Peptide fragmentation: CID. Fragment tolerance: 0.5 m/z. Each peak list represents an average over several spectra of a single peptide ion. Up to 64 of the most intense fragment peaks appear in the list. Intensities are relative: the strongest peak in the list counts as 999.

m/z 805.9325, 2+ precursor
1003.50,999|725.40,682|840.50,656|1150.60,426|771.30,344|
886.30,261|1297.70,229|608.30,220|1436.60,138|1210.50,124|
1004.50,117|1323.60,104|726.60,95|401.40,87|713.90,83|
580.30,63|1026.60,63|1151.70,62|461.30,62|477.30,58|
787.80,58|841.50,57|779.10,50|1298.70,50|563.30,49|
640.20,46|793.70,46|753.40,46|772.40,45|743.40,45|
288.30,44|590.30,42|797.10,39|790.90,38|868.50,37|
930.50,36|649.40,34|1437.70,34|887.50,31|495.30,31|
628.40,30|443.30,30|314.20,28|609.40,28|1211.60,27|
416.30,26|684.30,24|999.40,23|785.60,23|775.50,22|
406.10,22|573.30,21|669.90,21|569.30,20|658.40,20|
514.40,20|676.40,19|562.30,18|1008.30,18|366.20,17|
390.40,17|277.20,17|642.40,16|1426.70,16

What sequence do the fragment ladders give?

With m/z 805.9325 and charge 2+, the precursor has a neutral mass of 1609.850 Da.

The y series is read from the C-terminus and starts from water plus a proton (19.018):
y2 288.30: +269.28 = a gap (could be L/I + R, in either order)
y3 401.40: +113.10 = L/I
y4 514.40: +113.00 = L/I
y5 628.40: +114.00 = N
y6 725.40: +97.00 = P
y7 840.50: +115.10 = D
y8 1003.50: +163.00 = Y
y9 1150.60: +147.10 = F
y10 1297.70: +147.10 = F
y11 1426.70: +129.00 = E
Taking the last y ion from MH+ leaves 184.16 = a gap (could be A + L/I, or P + S, in either order)

b ions read from the N-terminal end; the starting point is a proton (1.007):
b? 314.20: +313.19 = a stretch of undetermined residues
b? 461.30: +147.10 = F
b? 608.30: +147.00 = F
b? 771.30: +163.00 = Y
b? 886.30: +115.00 = D
b? 1210.50: +324.20 = a stretch of undetermined residues
b? 1323.60: +113.10 = L/I
b? 1436.60: +113.00 = L/I
MH+ less water exceeds the last b ion by 156.25, corresponding to R

Together the steps give [184.16]EFFYDPNLLLR, with each open stretch written as its mass. I and L are not distinguished.

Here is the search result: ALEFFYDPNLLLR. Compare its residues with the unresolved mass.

- AL: calculated 184.121, observed 184.16
The peptide's calculated mass is 1609.850 Da.

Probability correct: 99%
Matched peaks:
288.30: y2
314.20: b3
401.40: y3
443.30: b4-H2O
461.30: b4
514.40: y4
580.30: a5
590.30: b5-H2O
608.30: b5
609.40: b5 iso1
628.40: y5
649.40: y10++
713.90: y11++
725.40: y6
726.60: y6 iso1
743.40: a6
753.40: b6-H2O
771.30: b6
772.40: b6 iso1
840.50: y7
841.50: y7 iso1
886.30: b7
1003.50: y8
1004.50: y8 iso1
1150.60: y9
1151.70: y9 iso1
1210.50: b10
1211.60: b10 iso1
1297.70: y10
1298.70: y10 iso1
1323.60: b11
1426.70: y11
1436.60: b12
1437.70: b12 iso1